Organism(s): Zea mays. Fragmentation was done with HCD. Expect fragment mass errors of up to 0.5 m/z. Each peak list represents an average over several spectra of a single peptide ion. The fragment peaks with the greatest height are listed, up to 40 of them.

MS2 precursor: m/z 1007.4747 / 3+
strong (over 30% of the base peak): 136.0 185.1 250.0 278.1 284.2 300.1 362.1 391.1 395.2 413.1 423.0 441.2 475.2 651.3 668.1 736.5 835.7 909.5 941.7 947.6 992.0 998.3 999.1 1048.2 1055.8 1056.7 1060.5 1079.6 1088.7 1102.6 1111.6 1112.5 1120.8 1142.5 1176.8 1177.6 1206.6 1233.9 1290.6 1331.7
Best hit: NYYNLLQQ(deam)TPDVVHQFYSEASTM(ox)VR
Posterior probability: 35%
Lower-ranked matches: NYYNLLQ(deam)QTPDVVHQFYSEASTM(ox)VR (prob. 30%); NYYNLLQQTPDVVHQ(deam)FYSEASTM(ox)VR (prob. 25%)
These differ only in where the modification sits.
Assigned peaks (top candidate):
y10 1206.6
y12++ 736.5
y14++ 835.7
y16++ 941.7
y17++ 992.0
y18++ 1056.7
y19++ 1120.8
y21++ 1233.9
y22++ 1290.6
b2 278.1
b3 441.2
b7 909.5
a2 250.0
a3 413.1
b5 or y11++ 668.1
Y immonium 136.0